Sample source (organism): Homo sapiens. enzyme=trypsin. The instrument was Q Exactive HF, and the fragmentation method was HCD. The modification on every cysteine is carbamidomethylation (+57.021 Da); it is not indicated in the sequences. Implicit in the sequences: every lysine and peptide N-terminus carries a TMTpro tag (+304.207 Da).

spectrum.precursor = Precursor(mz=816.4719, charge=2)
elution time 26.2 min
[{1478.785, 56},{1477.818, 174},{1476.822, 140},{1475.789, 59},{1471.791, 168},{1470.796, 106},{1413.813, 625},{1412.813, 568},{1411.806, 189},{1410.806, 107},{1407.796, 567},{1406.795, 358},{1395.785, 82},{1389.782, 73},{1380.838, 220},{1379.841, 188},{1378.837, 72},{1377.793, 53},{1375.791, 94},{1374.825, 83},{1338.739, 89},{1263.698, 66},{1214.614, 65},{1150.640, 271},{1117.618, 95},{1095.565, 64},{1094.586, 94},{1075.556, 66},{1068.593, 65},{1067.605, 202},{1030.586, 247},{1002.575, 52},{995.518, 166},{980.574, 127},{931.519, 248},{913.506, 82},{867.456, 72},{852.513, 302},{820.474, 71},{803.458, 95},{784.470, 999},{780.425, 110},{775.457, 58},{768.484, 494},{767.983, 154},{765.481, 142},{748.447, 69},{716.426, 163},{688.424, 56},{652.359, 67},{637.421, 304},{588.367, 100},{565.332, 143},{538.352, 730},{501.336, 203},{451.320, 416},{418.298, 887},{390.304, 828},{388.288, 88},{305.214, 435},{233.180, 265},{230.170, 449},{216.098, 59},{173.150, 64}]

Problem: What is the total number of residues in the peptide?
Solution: Number of residues: 9.

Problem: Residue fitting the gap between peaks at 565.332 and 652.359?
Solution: They sit 87.027 apart, and that matches serine (S) (residue mass 87.032).

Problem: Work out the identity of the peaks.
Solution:
mz,ion
451.320,y1
538.352,y2
637.421,y3
765.481,y4
852.513,y5
980.574,y6
1067.605,y7
418.298,b1
565.332,b2
652.359,b3
780.425,b4
867.456,b5
995.518,b6
1094.586,b7
748.447,y4-NH3
1150.640,y8-CH4SO
501.336,b2-CH4SO
588.367,b3-CH4SO
716.426,b4-CH4SO
803.458,b5-CH4SO
931.519,b6-CH4SO
1030.586,b7-CH4SO
1117.618,b8-CH4SO
390.304,a1
784.470,precursor-CH4SO(2+)
305.214,intact tag

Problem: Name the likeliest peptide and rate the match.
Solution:
- IM[+15.9949]SQSQVSK	secure, 99%

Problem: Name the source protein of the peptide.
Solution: Double-strand break repair protein MRE11 (MRE11, P49959), residues 674 to 682.

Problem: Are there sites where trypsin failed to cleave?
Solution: Missed sites: 0.